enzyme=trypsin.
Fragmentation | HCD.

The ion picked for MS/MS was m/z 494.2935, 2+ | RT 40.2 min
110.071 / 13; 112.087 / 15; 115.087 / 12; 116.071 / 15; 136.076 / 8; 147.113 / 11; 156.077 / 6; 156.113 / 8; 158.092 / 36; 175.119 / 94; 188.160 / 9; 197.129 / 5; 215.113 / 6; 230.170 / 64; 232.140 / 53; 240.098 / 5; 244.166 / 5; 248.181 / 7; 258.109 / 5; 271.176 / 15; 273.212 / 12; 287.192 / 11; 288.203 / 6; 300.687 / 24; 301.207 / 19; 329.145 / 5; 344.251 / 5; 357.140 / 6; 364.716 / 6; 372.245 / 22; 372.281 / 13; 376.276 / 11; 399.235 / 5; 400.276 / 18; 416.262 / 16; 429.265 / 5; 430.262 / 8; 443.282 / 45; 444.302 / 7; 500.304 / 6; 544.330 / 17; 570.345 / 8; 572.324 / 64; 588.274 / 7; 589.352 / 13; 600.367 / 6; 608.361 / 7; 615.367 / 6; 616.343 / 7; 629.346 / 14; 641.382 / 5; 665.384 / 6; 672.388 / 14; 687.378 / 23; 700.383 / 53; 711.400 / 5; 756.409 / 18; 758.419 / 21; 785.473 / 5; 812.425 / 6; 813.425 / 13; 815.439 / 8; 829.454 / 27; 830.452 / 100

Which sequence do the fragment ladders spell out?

With a charge of 2+, the precursor at m/z 494.2935 amounts to 986.572 Da as a neutral molecule.

The y ions, taken from the C-terminus, build up from water plus a proton (19.018):
y1 175.119: +156.101 = R
y2 288.203: +113.084 = L/I
y3 416.262: +128.059 = Q
y5 616.343: +200.081 = a gap, perhaps A + E
y6 687.378: +71.035 = A
End of the y ladder to MH+: 300.20 = A with the terminal +229.16

Start at 1.007 (a proton) and follow the b series from the N-terminus:
b1 301.207: +300.200 = A with the terminal +229.16
b2 372.245: +71.038 = A
b3 443.282: +71.037 = A
b4 572.324: +129.042 = E
b5 700.383: +128.059 = Q
What remains between the final b ion and the whole peptide (MH+, less water)? 269.19 = a gap, perhaps L/I + R

The matched sequence, [TMT6plex]-AAAEQLR, has a theoretical mass of 986.571 Da. Telling L from I takes more than these masses.

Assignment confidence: 99%
Assigned peaks:
| m/z | ion |
|---|---|
| 175.119 | y1 |
| 288.203 | y2 |
| 416.262 | y3 |
| 616.343 | y5 |
| 687.378 | y6 |
| 301.207 | b1 |
| 372.245 | b2 |
| 443.282 | b3 |
| 572.324 | b4 |
| 700.383 | b5 |
| 158.092 | y1-NH3 |
| 271.176 | y2-NH3 |
| 399.235 | y3-NH3 |
| 273.212 | a1 |
| 344.251 | a2 |
| 544.330 | a4 |
| 672.388 | a5 |
| 329.145 | internal-AEQ |
| 112.087 | immonium R-NH3 |
| 230.170 | tag ion |